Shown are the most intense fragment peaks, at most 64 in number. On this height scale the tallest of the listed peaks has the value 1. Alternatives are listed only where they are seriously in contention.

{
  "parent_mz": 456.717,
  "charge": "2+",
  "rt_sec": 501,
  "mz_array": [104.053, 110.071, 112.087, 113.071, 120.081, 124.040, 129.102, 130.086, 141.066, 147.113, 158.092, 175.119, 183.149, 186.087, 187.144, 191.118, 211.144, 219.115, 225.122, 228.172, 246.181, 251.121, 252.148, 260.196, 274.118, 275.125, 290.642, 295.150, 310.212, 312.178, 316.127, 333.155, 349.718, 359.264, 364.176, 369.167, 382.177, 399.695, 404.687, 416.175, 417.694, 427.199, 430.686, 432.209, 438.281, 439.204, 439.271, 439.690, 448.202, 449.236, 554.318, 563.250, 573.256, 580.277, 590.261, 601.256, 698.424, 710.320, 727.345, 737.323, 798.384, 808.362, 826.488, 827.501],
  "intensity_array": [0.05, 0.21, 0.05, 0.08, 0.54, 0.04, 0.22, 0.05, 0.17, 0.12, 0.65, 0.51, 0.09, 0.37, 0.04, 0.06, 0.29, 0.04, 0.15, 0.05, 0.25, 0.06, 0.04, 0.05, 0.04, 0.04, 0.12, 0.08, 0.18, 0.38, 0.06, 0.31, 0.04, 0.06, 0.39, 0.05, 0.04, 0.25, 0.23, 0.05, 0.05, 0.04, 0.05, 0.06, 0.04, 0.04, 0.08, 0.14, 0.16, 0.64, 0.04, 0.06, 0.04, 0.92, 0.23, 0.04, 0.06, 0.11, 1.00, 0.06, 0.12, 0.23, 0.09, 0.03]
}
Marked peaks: y1 175.12; y2 312.18; y3 449.24; y4 580.28; y4^2 290.64; y5 727.35; y5^2 364.18; y6 798.38; y6^2 399.70; b2 186.09; b3 333.16; b5 601.26; y2-NH3 295.15; y3-NH3 432.21; y4-NH3 563.25; y5-NH3 710.32; b3-NH3 316.13; a2 158.09; a5 573.26; p-NH3^2 448.20; internal AF-CO 191.12; internal AF 219.12; internal HH 275.13; internal FMH 416.18; M immonium 104.05; H immonium 110.07; R-NH3 immonium 112.09; F immonium 120.08
First choice: NAFMHHR [99%]
PTMs: none | Molecular formula: C39H57N15O9S | Intensity explained: 68% | Bonds covered: 6 of 6 | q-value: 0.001 | Protein's organism: Akkermansia muciniphila | Neutral mass: 911.419 Da | Specificity: one end was not made by the enzyme | Stretches of unproven order: none

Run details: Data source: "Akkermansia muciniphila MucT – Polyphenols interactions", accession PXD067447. The sample originates from Akkermansia muciniphila ATCC BAA-835. Protease used: trypsin. How were the spectra acquired? On Orbitrap Exploris 480, using HCD.